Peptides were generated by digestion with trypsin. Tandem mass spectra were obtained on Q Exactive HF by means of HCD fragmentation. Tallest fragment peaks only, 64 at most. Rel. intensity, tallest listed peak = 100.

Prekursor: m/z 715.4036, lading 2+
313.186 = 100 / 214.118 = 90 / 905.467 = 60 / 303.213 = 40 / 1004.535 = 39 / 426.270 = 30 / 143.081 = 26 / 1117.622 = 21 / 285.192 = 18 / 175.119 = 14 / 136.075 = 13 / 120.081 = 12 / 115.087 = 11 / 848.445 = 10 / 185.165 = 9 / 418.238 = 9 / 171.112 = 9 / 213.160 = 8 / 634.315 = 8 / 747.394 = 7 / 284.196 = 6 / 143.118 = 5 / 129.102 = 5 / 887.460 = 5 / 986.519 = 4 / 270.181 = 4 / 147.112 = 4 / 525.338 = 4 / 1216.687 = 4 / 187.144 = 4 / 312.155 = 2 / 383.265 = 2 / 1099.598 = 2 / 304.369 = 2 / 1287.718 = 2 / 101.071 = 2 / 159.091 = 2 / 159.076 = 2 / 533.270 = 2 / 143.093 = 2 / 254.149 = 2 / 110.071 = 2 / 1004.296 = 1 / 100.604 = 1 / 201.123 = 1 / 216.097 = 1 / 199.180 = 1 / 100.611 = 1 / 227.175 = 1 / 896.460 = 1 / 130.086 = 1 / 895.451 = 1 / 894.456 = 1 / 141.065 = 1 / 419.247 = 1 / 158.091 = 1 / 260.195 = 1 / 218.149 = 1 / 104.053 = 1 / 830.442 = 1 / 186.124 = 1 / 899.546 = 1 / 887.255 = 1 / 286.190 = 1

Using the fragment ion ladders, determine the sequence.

The precursor is at m/z 715.4036, its charge is 2+, and its neutral mass is 1428.793 Da.

The y ladder begins at 19.018 (water plus a proton) and is read from the C-terminus:
y1 175.119: +156.101 = R
y2 303.213: +128.094 = K
y3 418.238: +115.025 = D
y4 533.270: +115.032 = D
y5 634.315: +101.045 = T
y6 747.394: +113.079 = L/I
y7 848.445: +101.051 = T
y8 905.467: +57.022 = G
y9 1004.535: +99.068 = V
y10 1117.622: +113.087 = L/I
y11 1216.687: +99.065 = V
y12 1287.718: +71.031 = A
From the end of the y ladder to the whole peptide (MH+): 142.08 = tentatively A + A

In the b series, reading runs from the N-terminus and begins at a proton (1.007):
b ion 143.081: +142.074 = tentatively A + A
b ion 214.118: +71.037 = A
b ion 313.186: +99.068 = V
b ion 426.270: +113.084 = L/I
b ion 525.338: +99.068 = V

What the steps support is (142.074 Da)AVLVGTLTDDKR; they leave the rest open. L stands for leucine or isoleucine, which have the same mass.

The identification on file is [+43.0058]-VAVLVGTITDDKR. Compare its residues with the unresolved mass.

- [+43.0058]-V: calculated 142.074, observed 142.074
Calculated mass 1428.794 Da; observed 1428.793 Da.

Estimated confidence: 90%
Fragment annotation:
115.09,a1
141.07,GT-H2O internal
143.08,b1
143.12,AV-CO internal
158.09,y1-NH3
159.08,GT internal
171.11,AV internal
175.12,y1
185.17,VL-CO internal
186.12,a2
213.16,VL internal
214.12,b2
270.18,LVG internal
284.20,AVL internal
285.19,a3
286.19,y2-NH3
303.21,y2
313.19,b3
383.27,AVLV internal
418.24,y3
426.27,b4
525.34,b5
533.27,y4
634.32,y5
747.39,y6
830.44,y7-H2O
848.45,y7
887.46,y8-H2O
905.47,y8
986.52,y9-H2O
1004.54,y9
1099.60,y10-H2O
1117.62,y10
1216.69,y11
1287.72,y12